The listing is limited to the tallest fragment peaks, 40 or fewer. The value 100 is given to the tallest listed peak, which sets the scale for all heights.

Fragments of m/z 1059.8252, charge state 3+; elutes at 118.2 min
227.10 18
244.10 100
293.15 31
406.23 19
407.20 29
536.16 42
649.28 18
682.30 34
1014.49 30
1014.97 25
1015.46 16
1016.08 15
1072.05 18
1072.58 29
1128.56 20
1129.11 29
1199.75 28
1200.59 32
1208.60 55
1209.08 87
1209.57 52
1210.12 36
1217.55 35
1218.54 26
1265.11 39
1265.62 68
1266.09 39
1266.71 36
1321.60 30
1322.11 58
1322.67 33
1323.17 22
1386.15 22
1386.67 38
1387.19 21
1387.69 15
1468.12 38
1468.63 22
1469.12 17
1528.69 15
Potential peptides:
  DQYELLC(+57.02)LDNTRKPVDQYEDC(+57.02)YLAR (confidence 0.90)
PTMs: carbamidomethylation on C7 and carbamidomethylation on C21
Formula: C136H209N37O47S2
Calculated monoisotopic mass: 3176.4543 Da
Matched intensity: 47%
Backbone bonds with an ion: 11 of 24
Taxon: Mus musculus
Measured neutral mass: 3176.454 Da
Matched peaks:
227.10 18 b2-NH3
244.10 100 b2
293.15 31 unassigned
406.23 19 unassigned
407.20 29 b3
536.16 42 b4
649.28 18 b5
682.30 34 y5
1014.49 30 y16^2+
1014.97 25 unassigned
1015.46 16 unassigned
1016.08 15 unassigned
1072.05 18 y17^2+
1072.58 29 unassigned
1128.56 20 y18^2+
1129.11 29 unassigned
1199.75 28 y19-H2O^2+
1200.59 32 unassigned
1208.60 55 y19^2+
1209.08 87 unassigned
1209.57 52 unassigned
1210.12 36 unassigned
1217.55 35 y9
1218.54 26 y9 iso1
1265.11 39 y20^2+
1265.62 68 unassigned
1266.09 39 unassigned
1266.71 36 unassigned
1321.60 30 unassigned
1322.11 58 y21^2+
1322.67 33 unassigned
1323.17 22 unassigned
1386.15 22 y22^2+
1386.67 38 unassigned
1387.19 21 unassigned
1387.69 15 unassigned
1468.12 38 y23^2+
1468.63 22 unassigned
1469.12 17 unassigned
1528.69 15 y12

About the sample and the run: Sample from Mus musculus. The peptides come from proteins digested with trypsin. The fragment scans are low resolution (about ±0.5 m/z).